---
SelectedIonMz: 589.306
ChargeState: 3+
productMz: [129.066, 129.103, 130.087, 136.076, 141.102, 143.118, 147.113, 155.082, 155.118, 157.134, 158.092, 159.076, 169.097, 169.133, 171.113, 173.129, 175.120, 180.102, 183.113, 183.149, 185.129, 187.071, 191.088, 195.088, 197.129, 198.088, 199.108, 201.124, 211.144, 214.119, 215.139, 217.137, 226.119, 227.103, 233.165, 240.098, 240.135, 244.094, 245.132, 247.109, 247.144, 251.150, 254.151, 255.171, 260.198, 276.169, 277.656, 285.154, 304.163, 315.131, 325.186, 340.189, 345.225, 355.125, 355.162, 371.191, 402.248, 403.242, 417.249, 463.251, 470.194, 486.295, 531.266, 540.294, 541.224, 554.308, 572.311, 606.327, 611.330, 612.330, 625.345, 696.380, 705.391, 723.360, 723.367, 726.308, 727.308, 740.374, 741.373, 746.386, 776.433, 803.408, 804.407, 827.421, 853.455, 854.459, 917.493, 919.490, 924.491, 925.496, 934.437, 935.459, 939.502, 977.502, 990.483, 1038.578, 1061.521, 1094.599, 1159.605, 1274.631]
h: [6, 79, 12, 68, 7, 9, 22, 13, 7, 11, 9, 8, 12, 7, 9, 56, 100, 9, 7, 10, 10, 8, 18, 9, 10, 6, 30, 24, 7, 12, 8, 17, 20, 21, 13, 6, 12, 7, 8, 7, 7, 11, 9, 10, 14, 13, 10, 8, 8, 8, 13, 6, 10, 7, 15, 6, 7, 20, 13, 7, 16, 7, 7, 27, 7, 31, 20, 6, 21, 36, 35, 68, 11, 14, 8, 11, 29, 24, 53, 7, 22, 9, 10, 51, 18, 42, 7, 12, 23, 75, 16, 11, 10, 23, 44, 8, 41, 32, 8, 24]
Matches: {"KYTVGGVAYMAAHLER": "99%"}
Mods: none
Molecular formula: C79H124N22O22S
Explained intensity: 31%
Bonds covered: 11 of 15
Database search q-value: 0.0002
Organism: Streptomyces rimosus
Precursor neutral mass: 1764.896 Da
Order not fixed by the main ion series: K1-V4
Labelled peaks: 175.120 = y1, 136.076 = immonium Y, 696.380 = y6, 827.421 = y7, 990.483 = y8, 1061.521 = y9, 625.345 = y5, 554.308 = y4, 1274.631 = y12, 776.433 = b8, 417.249 = y3, 214.119 = internal VGG, 705.391 = b7, 939.502 = b9, 277.656 = y4²⁺, 158.092 = y1-NH3, 304.163 = y2, 723.367 = b14-NH3²⁺, 531.266 = y9²⁺, 606.327 = b6

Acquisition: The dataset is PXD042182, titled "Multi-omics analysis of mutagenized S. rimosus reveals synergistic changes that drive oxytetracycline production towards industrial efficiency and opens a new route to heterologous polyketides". Taxon: Streptomyces rimosus subsp. rimosus. The sample: material: cells. The peptides come from proteins digested with trypsin. Mass spectrometer used: Q Exactive HF. Note that fragments of known charge are reported as if singly charged.